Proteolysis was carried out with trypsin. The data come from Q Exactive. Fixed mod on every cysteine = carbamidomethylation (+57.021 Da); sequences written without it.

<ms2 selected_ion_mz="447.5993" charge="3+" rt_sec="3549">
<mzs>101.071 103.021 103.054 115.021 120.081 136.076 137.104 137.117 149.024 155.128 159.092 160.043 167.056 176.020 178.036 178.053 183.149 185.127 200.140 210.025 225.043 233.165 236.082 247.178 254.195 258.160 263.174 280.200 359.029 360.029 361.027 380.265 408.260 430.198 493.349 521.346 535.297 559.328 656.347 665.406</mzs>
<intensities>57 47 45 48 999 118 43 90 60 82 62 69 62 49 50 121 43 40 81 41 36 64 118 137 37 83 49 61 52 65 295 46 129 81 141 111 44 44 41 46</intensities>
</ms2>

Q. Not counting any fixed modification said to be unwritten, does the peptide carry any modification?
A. Yes, modified as follows: a heavy SILAC label on R2 and a heavy SILAC label on K11.

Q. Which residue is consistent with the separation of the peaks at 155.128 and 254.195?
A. The spacing comes out at 99.067. That corresponds to valine (V), residue mass 99.068.

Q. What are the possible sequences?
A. LR(+10.01)QIFNGTFVK(+8.01)
Assignment confidence: secure, 99%

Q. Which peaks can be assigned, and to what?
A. 155.128 y1, 254.195 y2, 559.328 y5, 280.200 b2, 408.260 b3, 521.346 b4, 137.117 y1-H2O, 656.347 y6-NH3, 263.174 b2-NH3, 535.297 b9-H2O(2+), 380.265 a3, 493.349 a4, 101.071 Q immonium, 120.081 F immonium